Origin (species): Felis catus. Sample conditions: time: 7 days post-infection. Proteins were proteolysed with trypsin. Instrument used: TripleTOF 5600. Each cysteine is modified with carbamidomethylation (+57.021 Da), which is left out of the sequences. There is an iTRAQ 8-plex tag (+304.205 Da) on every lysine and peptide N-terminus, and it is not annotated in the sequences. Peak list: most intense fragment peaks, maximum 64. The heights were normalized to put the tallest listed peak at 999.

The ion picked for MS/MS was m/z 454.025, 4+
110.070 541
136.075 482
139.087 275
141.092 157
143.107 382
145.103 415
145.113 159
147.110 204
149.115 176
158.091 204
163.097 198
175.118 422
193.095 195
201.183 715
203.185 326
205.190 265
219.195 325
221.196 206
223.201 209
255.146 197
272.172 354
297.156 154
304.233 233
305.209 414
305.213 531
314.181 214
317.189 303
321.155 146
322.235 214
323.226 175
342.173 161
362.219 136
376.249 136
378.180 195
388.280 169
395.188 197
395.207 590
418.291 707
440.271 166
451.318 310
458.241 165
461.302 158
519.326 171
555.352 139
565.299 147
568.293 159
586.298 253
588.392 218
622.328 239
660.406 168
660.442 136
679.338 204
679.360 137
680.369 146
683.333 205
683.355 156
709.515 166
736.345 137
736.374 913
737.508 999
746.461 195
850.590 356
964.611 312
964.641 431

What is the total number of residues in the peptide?
It has 12 residues.

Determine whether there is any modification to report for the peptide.
No, none.

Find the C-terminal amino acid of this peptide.
Arginine, symbol R.

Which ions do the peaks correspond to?
- 175.118: y1
- 395.207: y3
- 565.299: y5
- 622.328: y6
- 679.360: y7
- 736.374: y8
- 737.508: b1
- 850.590: b2
- 964.641: b3
- 158.091: y1-NH3
- 321.155: y2-NH3
- 378.180: y3-NH3
- 709.515: a1
- 342.173: NIGG internal
- 136.075: Y immonium
- 305.213: intact tag

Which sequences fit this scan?
KLNIGGGGLGYR [0.99]

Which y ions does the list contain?
y1, y3, y5, y6, y7 and y8.

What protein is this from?
RNA helicase (DDX42, A0ABI7X8T2), residues 650 to 661.